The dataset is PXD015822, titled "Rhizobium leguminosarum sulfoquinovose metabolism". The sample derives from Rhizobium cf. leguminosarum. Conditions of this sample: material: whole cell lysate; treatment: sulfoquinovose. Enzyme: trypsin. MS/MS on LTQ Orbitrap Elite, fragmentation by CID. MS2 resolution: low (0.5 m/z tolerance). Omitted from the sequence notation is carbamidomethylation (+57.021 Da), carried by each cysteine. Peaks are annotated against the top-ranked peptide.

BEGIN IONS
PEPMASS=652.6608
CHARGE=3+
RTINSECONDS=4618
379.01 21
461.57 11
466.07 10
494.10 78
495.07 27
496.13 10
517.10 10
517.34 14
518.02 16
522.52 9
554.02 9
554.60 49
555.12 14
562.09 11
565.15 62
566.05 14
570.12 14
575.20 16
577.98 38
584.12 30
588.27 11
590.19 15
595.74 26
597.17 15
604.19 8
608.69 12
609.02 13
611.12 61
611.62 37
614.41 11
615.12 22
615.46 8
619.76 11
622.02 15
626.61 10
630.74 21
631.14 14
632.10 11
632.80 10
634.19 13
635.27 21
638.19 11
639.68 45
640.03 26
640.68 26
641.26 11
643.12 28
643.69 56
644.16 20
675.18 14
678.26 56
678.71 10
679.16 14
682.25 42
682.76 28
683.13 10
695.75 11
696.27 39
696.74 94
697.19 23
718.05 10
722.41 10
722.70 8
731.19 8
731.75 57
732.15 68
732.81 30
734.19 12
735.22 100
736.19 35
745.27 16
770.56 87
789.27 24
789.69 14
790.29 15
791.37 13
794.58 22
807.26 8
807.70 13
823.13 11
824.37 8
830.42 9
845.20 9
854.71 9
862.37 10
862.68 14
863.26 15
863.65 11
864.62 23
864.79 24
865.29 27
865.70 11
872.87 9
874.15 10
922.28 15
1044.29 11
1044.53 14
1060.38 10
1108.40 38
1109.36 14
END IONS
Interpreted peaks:
mz,ion
379.01,y3
494.10,y4
565.15,y5
678.26,y6
735.22,y7
922.28,b8
1108.40,b10
554.60,b10^2
611.12,b11^2
639.68,b12^2
696.74,b13^2
732.15,b14^2
789.27,b15^2
495.07,y4 13C
566.05,y5 13C
736.19,y7 13C
1109.36,b10 13C
Rank 1: STEKDYVVADIGLADFGR
Posterior probability: 99%
Modified residues: none; Chemical formula: C86H134N22O30; Precursor error: -1.6 ppm; Matched intensity: 36%; Bonds covered: 7 of 17; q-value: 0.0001; Observed mass: 1954.961 Da; Order not fixed by the main ion series: S1-V8, A9-D10, F16-R18